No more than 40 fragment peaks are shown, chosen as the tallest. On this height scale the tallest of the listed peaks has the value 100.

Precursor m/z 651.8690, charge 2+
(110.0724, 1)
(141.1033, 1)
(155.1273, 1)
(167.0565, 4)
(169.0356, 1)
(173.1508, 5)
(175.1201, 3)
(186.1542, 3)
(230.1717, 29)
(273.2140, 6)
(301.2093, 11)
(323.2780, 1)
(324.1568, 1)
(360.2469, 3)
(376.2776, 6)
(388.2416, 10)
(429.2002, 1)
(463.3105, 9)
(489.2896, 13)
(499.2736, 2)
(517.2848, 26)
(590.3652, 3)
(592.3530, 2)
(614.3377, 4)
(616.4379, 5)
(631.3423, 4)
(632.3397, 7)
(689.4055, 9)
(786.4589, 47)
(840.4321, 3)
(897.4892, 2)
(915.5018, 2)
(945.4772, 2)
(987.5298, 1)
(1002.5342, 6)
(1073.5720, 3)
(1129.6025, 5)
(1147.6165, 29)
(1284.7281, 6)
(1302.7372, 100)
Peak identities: 376.2776 is y1, 463.3105 is y2, 592.3530 is y3, 689.4055 is y4, 786.4589 is y5, 915.5018 is y6, 1002.5342 is y7, 301.2093 is b1, 388.2416 is b2, 517.2848 is b3, 614.3377 is b4, 840.4321 is b6, 897.4892 is y6-H2O, 499.2736 is b3-H2O, 273.2140 is a1, 360.2469 is a2, 489.2896 is a3, 1302.7372 is prec, 324.1568 is int. EPP, 230.1717 is whole tag
Putative peptide: [+229.1629]-ASEPPESK[+229.1629] (very high, 99%)
Molecular formula: C51[13C]8H97N11[15N]2O19
Error: +0.1 ppm
Matched intensity: 76%
Bond coverage: 7 of 7
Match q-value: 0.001
Protein: Cysteine--tRNA ligase (cysS, Q0KCA9)
Protein positions: 191-198
Species: Cupriavidus necator
Neutral mass: 1301.723 Da
Residues whose order the peaks leave open: none

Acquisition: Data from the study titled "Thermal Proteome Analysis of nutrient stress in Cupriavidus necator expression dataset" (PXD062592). Sample source (organism): Cupriavidus necator H16. The digesting enzyme was trypsin. Recorded on Q Exactive. These are deconvoluted peaks, so an ion of higher charge, the precursor included, can appear at its 1+ m/z.